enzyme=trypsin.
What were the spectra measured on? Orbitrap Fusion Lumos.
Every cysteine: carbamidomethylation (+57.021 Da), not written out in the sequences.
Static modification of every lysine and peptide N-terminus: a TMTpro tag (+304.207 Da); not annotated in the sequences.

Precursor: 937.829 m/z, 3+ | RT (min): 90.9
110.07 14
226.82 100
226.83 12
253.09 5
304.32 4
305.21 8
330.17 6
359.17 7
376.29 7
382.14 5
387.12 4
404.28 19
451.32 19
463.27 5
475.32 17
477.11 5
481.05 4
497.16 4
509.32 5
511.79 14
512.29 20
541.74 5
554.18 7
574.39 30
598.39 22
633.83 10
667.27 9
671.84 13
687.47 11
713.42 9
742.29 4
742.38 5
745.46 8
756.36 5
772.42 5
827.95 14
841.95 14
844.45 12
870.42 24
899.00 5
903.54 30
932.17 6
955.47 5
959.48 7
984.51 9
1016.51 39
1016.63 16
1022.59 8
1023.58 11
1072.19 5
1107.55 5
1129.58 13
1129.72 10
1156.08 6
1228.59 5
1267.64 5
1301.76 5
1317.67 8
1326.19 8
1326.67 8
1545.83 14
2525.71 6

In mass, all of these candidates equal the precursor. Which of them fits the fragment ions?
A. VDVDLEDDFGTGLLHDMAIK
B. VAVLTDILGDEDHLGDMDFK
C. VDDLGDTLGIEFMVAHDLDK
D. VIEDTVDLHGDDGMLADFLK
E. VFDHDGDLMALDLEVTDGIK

Choice B, VAVLTDILGDEDHLGDMDFK.

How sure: secure, 99%
Peak annotations: 110.07 = imm H; 253.09 = int. DH; 305.21 = cleaved tag; 330.17 = int. LTD; 376.29 = a1; 382.14 = int. EDH; 404.28 = b1; 451.32 = y1; 475.32 = b2; 497.16 = int. DEDH; 574.39 = b3; 598.39 = y2; 633.83 = y8(2+); 687.47 = b4; 713.42 = y3; 841.95 = b13(2+); 844.45 = y4; 903.54 = b6; 932.17 = precursor-NH3(3+); 959.48 = y5; 984.51 = b16(2+); 1016.51 = y6; 1016.63 = b7; 1107.55 = b18(2+); 1129.58 = y7; 1129.72 = b8; 1301.76 = b10; 1545.83 = b12